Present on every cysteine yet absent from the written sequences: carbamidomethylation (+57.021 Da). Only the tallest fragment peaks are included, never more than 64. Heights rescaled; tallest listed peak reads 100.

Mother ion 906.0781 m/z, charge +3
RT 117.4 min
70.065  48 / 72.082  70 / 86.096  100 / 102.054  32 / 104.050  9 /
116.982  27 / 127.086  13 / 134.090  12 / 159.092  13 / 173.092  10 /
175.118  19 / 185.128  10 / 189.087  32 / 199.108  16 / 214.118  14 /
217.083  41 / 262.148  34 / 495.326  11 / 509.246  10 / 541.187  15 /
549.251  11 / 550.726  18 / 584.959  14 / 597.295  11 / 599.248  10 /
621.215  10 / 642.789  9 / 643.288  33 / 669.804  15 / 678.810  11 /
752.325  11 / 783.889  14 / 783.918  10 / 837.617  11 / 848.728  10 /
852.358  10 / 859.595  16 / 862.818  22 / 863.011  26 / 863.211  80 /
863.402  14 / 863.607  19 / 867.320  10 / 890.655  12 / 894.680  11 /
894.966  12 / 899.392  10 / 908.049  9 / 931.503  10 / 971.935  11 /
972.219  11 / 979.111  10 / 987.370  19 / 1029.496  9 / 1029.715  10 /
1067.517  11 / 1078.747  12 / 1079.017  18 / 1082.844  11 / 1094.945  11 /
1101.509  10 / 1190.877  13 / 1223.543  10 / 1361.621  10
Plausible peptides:
1) QDGQEQADDIIAAAES(+27.99)DAENILESR: 0.30
2) anything else: 0.70
Measured neutral mass: 2715.212 Da
Marked peaks:
m/z 86.096: imm. L/I
m/z 102.054: imm. E
m/z 175.118: y1
m/z 262.148: y2
m/z 541.187: b5-NH3
m/z 971.935: y18-NH3++
m/z 987.370: b9
m/z 1029.496: y9-NH3
m/z 1361.621: y12

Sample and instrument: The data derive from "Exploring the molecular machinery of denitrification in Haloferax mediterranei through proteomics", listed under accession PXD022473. Species of origin: Haloferax mediterranei ATCC 33500. Sample conditions: strain: R-4 (ATCC 33500); material: membrane fraction (detergent micelles); genotype: wild type; treatment: anaerobic with 50 mM nitrate (denitrifying); time: 6 days anaerobic incubation; medium: 20% salt water with 0.5% yeast extract; extract: Triton X-100 solubilised membrane proteins; method: reversed-phase peptide LC, positive ESI QTOF, Auto MS/MS. Proteins were subjected to digestion with trypsin. Fragmentation type: CID.